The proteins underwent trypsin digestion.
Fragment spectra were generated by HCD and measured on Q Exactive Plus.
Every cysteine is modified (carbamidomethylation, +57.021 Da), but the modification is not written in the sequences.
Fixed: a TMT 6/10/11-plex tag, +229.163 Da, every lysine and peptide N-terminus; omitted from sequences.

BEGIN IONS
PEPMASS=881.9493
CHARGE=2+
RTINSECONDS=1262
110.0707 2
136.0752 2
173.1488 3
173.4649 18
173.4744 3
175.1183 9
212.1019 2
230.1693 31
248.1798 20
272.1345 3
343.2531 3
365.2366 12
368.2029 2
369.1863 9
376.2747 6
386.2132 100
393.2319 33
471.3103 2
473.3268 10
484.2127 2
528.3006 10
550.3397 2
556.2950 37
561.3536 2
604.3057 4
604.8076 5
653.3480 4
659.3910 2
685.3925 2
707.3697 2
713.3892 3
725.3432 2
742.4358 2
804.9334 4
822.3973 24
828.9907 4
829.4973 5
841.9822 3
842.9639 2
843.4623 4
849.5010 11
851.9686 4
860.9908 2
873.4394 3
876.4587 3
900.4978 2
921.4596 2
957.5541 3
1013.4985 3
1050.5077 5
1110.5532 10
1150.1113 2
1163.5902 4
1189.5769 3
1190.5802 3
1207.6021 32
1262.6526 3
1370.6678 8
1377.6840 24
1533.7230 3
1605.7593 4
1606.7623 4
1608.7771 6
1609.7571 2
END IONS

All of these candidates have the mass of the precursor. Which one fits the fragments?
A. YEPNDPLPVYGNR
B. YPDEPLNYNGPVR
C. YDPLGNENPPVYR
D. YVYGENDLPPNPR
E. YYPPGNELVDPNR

Choose E, YYPPGNELVDPNR.

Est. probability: 99%
Peaks accounted for:
| m/z | ion |
|---|---|
| 175.1183 | y1 |
| 386.2132 | y3 |
| 713.3892 | y6 |
| 1013.4985 | y9 |
| 1110.5532 | y10 |
| 1207.6021 | y11 |
| 604.3057 | y11^2 |
| 1370.6678 | y12 |
| 393.2319 | b1 |
| 556.2950 | b2 |
| 653.3480 | b3 |
| 921.4596 | b6 |
| 1050.5077 | b7 |
| 1163.5902 | b8 |
| 1262.6526 | b9 |
| 1377.6840 | b10 |
| 272.1345 | y2-17 |
| 368.2029 | y3-18 |
| 369.1863 | y3-17 |
| 484.2127 | y4-17 |
| 1190.5802 | y11-17 |
| 365.2366 | a1 |
| 528.3006 | a2 |
| 873.4394 | parent-17^2 |
| 212.1019 | int PN |
| 136.0752 | imm. Y |
| 230.1693 | cleaved tag |
| 604.8076 | y11^2 13C |